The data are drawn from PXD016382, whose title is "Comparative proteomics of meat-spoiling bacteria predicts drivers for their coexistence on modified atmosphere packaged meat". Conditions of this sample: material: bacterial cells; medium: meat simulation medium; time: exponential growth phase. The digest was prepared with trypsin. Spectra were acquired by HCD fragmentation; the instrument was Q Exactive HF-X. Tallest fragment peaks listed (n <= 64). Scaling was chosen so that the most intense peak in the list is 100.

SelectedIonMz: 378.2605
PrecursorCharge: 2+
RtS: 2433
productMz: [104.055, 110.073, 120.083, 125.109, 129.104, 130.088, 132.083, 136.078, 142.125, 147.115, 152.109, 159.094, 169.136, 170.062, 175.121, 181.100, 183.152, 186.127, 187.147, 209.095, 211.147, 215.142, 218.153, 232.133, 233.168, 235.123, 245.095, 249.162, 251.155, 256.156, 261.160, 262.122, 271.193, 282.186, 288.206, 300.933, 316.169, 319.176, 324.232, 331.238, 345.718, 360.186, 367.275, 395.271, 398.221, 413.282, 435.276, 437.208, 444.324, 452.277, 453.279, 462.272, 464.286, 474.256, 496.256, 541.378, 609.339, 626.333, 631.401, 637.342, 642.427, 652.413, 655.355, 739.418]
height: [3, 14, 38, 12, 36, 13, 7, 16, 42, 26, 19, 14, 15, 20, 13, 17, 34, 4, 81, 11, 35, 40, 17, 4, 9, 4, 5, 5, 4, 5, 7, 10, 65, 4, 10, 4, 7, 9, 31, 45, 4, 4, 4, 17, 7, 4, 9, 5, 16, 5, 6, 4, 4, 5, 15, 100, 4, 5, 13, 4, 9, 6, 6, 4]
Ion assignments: 129.104 is y1-H2O+, 130.088 is y1-NH3+, 147.115 is y1+, 183.152 is internal PI-CO, 187.147 is a2+, 211.147 is internal PI, 215.142 is b2+, 218.153 is y2+, 271.193 is y5++, 324.232 is internal PIL, 331.238 is y3+, 395.271 is internal PILA, 444.324 is y4+, 541.378 is y5+, 642.427 is y6+
Best hit: LTPILAK
ID confidence: 0.99
Runners-up: none
Molecular formula: C36H66N8O9; Theoretical neutral mass: 754.4953 Da; Mass error: +14.8 ppm; Share of listed intensity explained: 56%; Bonds covered: 6 of 6; Order taken from the database: none